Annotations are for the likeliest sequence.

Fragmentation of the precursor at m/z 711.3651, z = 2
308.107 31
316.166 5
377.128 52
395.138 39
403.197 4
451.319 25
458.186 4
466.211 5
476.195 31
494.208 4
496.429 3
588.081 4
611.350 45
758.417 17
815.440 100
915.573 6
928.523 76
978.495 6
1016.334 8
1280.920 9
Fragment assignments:
ion	m/z
b2	308.107
b3-18	377.128
b3	395.138
y1	451.319
a4	466.211
b4-18	476.195
b4	494.208
y2	611.350
y3	758.417
y4	815.440
y5	928.523
Peptide: C[Carbamidomethyl]FSVLGFC[Carbamidomethyl]K[TMTpro]
How sure: almost certain
Also possible: -
Monoisotopic mass: 1420.7168 Da | Error: -0.8 ppm | Intensity explained: 90% | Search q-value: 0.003 | Protein match: X-ray repair cross-complementing protein 5 (XRCC5, P13010) | Protein positions: 339-347 | Stretches of unproven order: C1-F2

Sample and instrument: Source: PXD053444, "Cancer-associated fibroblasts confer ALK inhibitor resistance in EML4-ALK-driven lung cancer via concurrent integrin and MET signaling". This sample is of Homo sapiens origin. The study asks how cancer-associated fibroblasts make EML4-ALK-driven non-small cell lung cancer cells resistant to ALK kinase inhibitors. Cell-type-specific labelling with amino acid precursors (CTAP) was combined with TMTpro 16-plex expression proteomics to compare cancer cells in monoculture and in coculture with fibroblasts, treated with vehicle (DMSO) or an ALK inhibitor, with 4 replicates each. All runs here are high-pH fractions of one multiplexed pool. Conditions of this sample: run type: fraction series; extract: whole proteome (no phospho-enrichment); tmt channels: vehicle (DMSO) or ALK inhibitor (AL1), monoculture or coculture with fibroblasts, 4 replicates each; fraction: 22. Digestion was done with trypsin. Instrument used: Q Exactive.